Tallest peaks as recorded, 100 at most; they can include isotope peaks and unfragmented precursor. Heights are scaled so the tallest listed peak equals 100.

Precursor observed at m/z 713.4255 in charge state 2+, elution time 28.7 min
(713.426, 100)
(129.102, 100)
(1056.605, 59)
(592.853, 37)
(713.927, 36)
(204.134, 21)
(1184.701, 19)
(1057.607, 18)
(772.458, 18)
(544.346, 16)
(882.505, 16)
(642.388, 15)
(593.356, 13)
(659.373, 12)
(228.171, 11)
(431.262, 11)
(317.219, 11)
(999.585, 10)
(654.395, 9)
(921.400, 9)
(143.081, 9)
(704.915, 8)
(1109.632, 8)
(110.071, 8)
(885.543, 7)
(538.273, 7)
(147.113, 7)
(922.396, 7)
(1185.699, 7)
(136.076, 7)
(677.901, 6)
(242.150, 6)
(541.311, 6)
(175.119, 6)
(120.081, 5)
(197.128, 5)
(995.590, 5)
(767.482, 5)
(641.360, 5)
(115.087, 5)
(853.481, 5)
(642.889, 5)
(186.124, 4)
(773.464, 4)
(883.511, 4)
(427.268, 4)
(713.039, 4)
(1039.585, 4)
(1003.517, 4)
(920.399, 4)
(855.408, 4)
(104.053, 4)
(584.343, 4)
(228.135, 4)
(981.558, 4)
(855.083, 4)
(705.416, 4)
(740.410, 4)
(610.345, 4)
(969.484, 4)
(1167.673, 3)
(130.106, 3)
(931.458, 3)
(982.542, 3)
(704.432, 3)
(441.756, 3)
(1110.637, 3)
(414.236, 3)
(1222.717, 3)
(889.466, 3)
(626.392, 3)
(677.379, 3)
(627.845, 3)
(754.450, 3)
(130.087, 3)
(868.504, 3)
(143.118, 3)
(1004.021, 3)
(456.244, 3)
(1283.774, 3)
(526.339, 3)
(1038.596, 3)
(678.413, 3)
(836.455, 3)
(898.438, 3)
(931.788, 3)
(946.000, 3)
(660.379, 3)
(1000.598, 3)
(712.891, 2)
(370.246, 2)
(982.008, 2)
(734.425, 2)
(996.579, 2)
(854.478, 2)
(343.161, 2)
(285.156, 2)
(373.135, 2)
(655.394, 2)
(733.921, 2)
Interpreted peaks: [(147.113, "y1"), (204.134, "y2"), (317.219, "y3"), (431.262, "y4"), (544.346, "y5"), (659.373, "y6"), (772.458, "y7"), (885.543, "y8"), (999.585, "y9"), (1056.605, "y10"), (1184.701, "y11"), (592.853, "y11 2+"), (1283.774, "y12"), (642.388, "y12 2+"), (677.901, "y13 2+"), (143.081, "b2"), (242.150, "b3"), (370.246, "b4"), (427.268, "b5"), (541.311, "b6"), (654.395, "b7"), (767.482, "b8"), (882.505, "b9"), (441.756, "b9 2+"), (995.590, "b10"), (1109.632, "b11"), (1222.717, "b12"), (129.102, "y1-H2O"), (130.087, "y1-NH3"), (186.124, "y2-H2O"), (414.236, "y4-NH3"), (641.360, "y6-H2O"), (754.450, "y7-H2O"), (1038.596, "y10-H2O"), (1039.585, "y10-NH3"), (1167.673, "y11-NH3"), (584.343, "y11-NH3 2+"), (115.087, "a2"), (704.915, "p-NH3 2+"), (713.426, "p 2+"), (228.135, "NI internal"), (228.171, "VK internal"), (285.156, "GNI internal"), (343.161, "DLN internal"), (456.244, "NILD internal"), (130.106, "y1-H2O M+1"), (593.356, "y11 2+ M+1"), (642.889, "y12 2+ M+1"), (655.394, "b7 M+1"), (660.379, "y6 M+1"), (705.416, "p-NH3 2+ M+1"), (713.927, "p 2+ M+1"), (773.464, "y7 M+1"), (883.511, "b9 M+1"), (1057.607, "y10 M+1"), (1110.637, "b11 M+1"), (1185.699, "y11 M+1")]
Hits:
1. AAVKGNILDLNLGK	99%
Mods: none; Chemical formula: C63H112N18O19; From protein: Large ribosomal subunit protein uL6 (rplF, B2UQM5)

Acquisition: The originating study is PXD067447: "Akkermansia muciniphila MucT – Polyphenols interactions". Sample source (organism): Akkermansia muciniphila ATCC BAA-835. The sample: strain: MucT (ATCC BAA-835); material: cells; medium: basal medium; treatment: vehicle control; time: 12 h. Digestion of the proteins employed trypsin. Acquisition: HCD on Orbitrap Exploris 480.